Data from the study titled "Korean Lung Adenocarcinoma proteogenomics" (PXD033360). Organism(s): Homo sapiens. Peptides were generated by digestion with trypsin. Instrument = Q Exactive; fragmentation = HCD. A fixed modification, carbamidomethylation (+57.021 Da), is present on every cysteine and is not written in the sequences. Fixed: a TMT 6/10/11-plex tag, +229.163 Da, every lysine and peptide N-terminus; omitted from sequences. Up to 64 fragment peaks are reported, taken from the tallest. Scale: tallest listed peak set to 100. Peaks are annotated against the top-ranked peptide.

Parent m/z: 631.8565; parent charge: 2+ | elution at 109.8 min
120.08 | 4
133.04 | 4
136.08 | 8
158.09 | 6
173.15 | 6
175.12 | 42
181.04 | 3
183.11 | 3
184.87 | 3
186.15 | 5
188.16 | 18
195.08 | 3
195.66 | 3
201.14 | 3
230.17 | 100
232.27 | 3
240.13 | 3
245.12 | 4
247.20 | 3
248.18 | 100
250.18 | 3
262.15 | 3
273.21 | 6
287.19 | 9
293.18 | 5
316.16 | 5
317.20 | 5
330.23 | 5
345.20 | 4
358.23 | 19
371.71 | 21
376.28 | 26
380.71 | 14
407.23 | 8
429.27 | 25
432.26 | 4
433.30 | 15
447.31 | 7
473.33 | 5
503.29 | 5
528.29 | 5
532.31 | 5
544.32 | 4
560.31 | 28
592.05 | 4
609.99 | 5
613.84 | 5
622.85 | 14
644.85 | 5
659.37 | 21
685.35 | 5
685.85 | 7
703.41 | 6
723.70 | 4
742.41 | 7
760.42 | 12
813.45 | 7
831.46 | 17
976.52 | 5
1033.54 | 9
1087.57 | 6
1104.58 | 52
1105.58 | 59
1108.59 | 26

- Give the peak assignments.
  cleaved tag = 230.17; y1 = 175.12; b4 = 560.31; b3 = 429.27; b5 = 659.37; b2 = 358.23; b7 = 831.46; parent-H2O++ = 622.85; b6 = 760.42; b1 = 287.19; b7-H2O = 813.45; b6-H2O = 742.41; y1-NH3 = 158.09; y7 = 703.41; y10 = 976.52; a4 = 532.31; a2 = 330.23; y5 = 503.29; y3-NH3 = 316.16; y2-NH3 = 245.12; y4 = 432.26; y2 = 262.15

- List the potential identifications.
  GAAMVTAVASR, probability 0.99

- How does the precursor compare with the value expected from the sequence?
  Calculated m/z: 631.8580; error: -2.5 ppm.